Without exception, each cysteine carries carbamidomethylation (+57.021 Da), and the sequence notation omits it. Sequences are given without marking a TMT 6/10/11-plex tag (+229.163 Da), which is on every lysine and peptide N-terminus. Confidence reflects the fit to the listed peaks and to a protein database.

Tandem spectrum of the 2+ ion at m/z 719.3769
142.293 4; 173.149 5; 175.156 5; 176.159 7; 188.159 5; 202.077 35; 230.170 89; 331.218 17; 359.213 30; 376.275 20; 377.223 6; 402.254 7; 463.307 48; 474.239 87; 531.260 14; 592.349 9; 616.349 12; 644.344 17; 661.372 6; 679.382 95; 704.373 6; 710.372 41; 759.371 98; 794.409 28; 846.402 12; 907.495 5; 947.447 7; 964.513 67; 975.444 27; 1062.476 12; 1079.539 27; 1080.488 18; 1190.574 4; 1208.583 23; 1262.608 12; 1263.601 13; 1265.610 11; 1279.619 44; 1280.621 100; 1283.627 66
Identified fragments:
b(5)	759.371
y(4)	679.382
tag ion	230.170
b(2)	474.239
y(7)	964.513
y(2)	463.307
prec-H2O^2+	710.372
b(1)	359.213
y(5)	794.409
b(7)	975.444
y(8)	1079.539
y(1)	376.275
b(4)	644.344
a(1)	331.218
b(3)	531.260
b(8)	1062.476
a(4)	616.349
b(6)	846.402
y(3)	592.349
a(7)	947.447
y(4)-H2O	661.372
y(6)	907.495
Best hit: EDGLDSESK
Match confidence: very strong, 99%
Mods: only the fixed ones
Formula: C54[13C]8H102N12[15N]2O24
Calculated mass: 1436.7400 Da
Matched intensity: 67%
Backbone bonds with an ion: 8 of 8
Neutral mass: 1436.739 Da

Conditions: In terms of species, the sample is from Chryseobacterium sp. P567. Recorded for this sample: strain: WX1; material: cells; time: 24 h; medium: doxycycline degradation medium. Peptides were generated by digestion with trypsin. MS instrument: Orbitrap Exploris 480 | fragmentation: HCD.